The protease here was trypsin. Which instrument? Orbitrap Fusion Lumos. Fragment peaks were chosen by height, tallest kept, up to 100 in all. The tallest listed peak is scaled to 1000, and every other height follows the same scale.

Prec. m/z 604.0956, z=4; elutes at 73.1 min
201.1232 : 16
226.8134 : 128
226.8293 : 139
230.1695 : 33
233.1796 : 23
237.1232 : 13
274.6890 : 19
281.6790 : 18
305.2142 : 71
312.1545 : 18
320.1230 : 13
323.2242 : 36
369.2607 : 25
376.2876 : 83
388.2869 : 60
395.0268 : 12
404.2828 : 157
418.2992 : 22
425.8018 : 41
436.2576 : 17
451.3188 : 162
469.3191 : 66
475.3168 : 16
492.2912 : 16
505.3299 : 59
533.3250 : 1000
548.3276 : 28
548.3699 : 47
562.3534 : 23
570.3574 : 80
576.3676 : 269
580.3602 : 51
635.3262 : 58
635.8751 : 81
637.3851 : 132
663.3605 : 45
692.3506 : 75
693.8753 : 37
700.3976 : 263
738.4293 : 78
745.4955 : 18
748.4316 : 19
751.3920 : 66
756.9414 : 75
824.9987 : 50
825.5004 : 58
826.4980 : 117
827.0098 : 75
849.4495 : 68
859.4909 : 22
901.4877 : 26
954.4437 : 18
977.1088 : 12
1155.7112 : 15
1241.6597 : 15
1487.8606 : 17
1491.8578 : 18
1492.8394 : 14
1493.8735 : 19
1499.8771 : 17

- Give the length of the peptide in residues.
  It contains 12 residues.

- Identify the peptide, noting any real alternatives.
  {"(tmtpro)-K(tmtpro)ISWM(ox)EIYTGEK(tmtpro)": "firm, 98%"}

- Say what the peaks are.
  y2-H2O++ at 281.6790 | intact tag at 305.2142 | b1++ at 369.2607 | b2++ at 425.8018 | y1 at 451.3188 | b3++ at 469.3191 | b4++ at 562.3534 | y2 at 580.3602 | b5++ at 635.8751 | y3 at 637.3851 | b6++ at 700.3976 | y4 at 738.4293 | b7-NH3++ at 748.4316 | b7++ at 756.9414 | y5 at 901.4877

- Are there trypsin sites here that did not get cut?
  1 found, after K1.

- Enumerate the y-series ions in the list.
  y1, y2, y3, y4 and y5.

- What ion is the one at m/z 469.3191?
  That peak, m/z 469.3191, is b3++: the first 3 residues (KIS), charge 2+.